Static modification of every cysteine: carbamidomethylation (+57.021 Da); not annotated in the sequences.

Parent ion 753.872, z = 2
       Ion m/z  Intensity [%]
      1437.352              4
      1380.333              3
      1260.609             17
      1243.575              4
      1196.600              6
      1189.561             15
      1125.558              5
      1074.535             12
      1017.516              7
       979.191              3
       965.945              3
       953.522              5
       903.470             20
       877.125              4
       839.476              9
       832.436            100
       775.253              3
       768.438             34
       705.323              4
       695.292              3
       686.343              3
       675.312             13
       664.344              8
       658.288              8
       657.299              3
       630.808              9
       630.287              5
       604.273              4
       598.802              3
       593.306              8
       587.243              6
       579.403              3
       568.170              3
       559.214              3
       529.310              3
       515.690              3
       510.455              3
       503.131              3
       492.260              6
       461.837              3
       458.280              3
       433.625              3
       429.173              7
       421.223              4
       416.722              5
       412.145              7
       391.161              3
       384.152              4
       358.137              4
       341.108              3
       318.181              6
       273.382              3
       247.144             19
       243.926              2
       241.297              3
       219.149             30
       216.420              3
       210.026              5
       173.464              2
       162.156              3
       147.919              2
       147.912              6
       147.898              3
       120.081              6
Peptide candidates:
  FVADGNAPAATAVM[+15.9949]R, probability 99%
Formula: C64H103N19O21S
Calculated monoisotopic mass: 1505.7297 Da
Cleavages seen: 10 of 14
Protein: Pyridine nucleotide-disulphide oxidoreductase family protein (cbdbA143, A0A916KLI9)
Residues: 89-103
Species: Dehalococcoides mccartyi
Measured neutral mass: 1505.729 Da
Order not shown by the fragments: F1-V2, P8-A9, V13-R15
Ion assignments: y8 at 832.44 | y8-64 at 768.44 | a2 at 219.15 | y9 at 903.47 | b2 at 247.14 | y13 at 1260.61 | y12 at 1189.56 | b7 at 675.31 | y11 at 1074.54 | y9-64 at 839.48 | y13^2+ at 630.81 | y5 at 593.31 | b7-17 at 658.29 | y6 at 664.34 | y10 at 1017.52 | b6-17 at 587.24 | y4 at 492.26 | y13-64 at 1196.60 | b3 at 318.18 | imm. F at 120.08 | y8^2+ at 416.72 | y10-64 at 953.52 | y12-64 at 1125.56 | internal ADGN at 358.14 | b6 at 604.27 | y13-17 at 1243.58 | y3 at 421.22 | b7-18 at 657.30 | y5-64 at 529.31 | y13-64^2+ at 598.80

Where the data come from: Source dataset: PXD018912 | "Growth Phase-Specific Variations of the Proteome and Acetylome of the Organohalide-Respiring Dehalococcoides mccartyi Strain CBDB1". The sample originates from Dehalococcoides mccartyi CBDB1. Sample conditions: strain: CBDB1; material: cells; medium: carbonate-buffered synthetic medium with acetate, hydrogen and 1,2,3-trichlorobenzene. Proteins were subjected to digestion with trypsin.